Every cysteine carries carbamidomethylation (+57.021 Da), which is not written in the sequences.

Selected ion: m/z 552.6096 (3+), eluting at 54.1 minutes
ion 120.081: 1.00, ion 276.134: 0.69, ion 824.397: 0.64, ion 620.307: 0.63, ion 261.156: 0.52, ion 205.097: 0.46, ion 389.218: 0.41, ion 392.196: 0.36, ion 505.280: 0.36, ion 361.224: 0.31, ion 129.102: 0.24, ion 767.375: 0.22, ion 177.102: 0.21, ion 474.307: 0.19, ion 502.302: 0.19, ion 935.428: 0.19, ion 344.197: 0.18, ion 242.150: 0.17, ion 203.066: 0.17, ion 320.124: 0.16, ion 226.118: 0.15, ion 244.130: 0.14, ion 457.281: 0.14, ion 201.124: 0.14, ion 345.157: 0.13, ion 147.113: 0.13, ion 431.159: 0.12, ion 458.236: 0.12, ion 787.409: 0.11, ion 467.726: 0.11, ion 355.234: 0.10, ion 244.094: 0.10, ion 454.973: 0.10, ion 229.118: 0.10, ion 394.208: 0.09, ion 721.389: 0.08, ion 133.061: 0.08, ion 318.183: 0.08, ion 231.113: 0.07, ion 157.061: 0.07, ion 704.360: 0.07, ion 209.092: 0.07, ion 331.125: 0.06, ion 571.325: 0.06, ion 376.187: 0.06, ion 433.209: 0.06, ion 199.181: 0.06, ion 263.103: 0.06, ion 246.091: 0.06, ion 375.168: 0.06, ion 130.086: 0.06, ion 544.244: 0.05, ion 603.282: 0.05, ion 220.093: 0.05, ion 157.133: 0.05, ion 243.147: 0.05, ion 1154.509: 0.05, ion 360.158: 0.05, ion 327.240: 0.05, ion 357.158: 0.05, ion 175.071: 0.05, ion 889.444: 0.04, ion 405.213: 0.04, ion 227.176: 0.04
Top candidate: FGALLSDQGFDLMNK [confident]
Modified residues: none
Chemical formula: C74H114N18O23S
Monoisotopic mass: 1654.8025 Da
Error: +2.7 ppm
Neutral mass: 1654.807 Da
Residues the ladder does not order: F1-G2, S6-D7
Interpreted peaks: 120.081 (immonium F), 129.102 (y1-H2O), 130.086 (y1-NH3), 147.113 (y1), 175.071 (internal-SD-CO), 177.102 (a2), 199.181 (internal-LL-CO), 201.124 (internal-LS), 203.066 (internal-SD), 205.097 (b2), 227.176 (internal-LL), 229.118 (internal-DL), 242.150 (internal-GAL), 243.147 (y2-H2O), 244.094 (internal-DQ), 244.130 (y2-NH3), 246.091 (internal-MN), 261.156 (y2), 263.103 (internal-FD), 276.134 (b3), 320.124 (internal-GFD), 331.125 (internal-SDQ), 355.234 (internal-GALL), 360.158 (internal-DLM), 361.224 (a4), 375.168 (y3-NH3), 376.187 (internal-FDL), 389.218 (b4), 392.196 (y3), 433.209 (internal-GFDL), 467.726 (y8-H2O++), 474.307 (a5), 502.302 (b5), 505.280 (y4), 571.325 (b6-H2O), 603.282 (y5-NH3), 620.307 (y5), 704.360 (b7), 767.375 (y6), 824.397 (y7), 889.444 (b9), 935.428 (y8-NH3), 1154.509 (y10)

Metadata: The material is from Homo sapiens. Enzymatic digestion was performed using trypsin. Fragmented using HCD.